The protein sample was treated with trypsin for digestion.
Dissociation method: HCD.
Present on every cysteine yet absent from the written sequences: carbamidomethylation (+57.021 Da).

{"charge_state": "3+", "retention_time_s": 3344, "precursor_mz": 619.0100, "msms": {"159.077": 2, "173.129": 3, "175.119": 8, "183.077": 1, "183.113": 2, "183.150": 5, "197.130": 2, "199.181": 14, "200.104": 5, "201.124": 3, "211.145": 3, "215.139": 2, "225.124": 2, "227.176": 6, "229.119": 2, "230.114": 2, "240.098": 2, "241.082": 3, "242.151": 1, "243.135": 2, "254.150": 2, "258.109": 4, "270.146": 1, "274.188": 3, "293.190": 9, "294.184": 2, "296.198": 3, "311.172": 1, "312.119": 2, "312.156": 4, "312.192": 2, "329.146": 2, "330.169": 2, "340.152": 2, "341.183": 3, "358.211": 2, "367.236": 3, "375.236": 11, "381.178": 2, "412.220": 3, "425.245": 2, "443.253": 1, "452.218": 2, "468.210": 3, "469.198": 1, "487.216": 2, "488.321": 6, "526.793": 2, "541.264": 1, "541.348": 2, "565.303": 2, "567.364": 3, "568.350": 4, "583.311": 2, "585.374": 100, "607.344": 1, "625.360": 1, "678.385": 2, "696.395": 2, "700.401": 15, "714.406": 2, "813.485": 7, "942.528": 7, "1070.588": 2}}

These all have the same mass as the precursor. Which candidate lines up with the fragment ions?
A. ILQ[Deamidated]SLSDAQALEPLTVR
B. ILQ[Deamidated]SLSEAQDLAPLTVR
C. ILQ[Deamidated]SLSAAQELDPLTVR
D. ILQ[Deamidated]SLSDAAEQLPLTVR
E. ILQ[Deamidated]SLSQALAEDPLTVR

It is C, ILQ[Deamidated]SLSAAQELDPLTVR.

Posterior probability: 99%
Ion assignments: y1 at 175.119, y2 at 274.188, y3 at 375.236, y4 at 488.321, y5 at 585.374, y5(2+) at 293.190, y6 at 700.401, y7 at 813.485, y8 at 942.528, y9 at 1070.588, b2 at 227.176, b4 at 443.253, b7 at 714.406, y3-NH3 at 358.211, y5-H2O at 567.364, y5-NH3 at 568.350, y9-H2O(2+) at 526.793, b4-H2O at 425.245, b6-H2O at 625.360, b7-H2O at 696.395, a2 at 199.181, int SA at 159.077, int SL-CO at 173.129, int SL-H2O at 183.113, int PL-CO at 183.150, int LT-H2O at 197.130, int AQ at 200.104, int SL at 201.124, int PL at 211.145, int LT at 215.139, int LD at 229.119, int SAA at 230.114, int QE-H2O at 240.098, int LQ[Deamidated] at 243.135, int QE at 258.109, int PLT-H2O at 294.184, int LQ[Deamidated]S-H2O at 312.156, int PLT at 312.192, int AQE at 329.146, int LQ[Deamidated]S at 330.169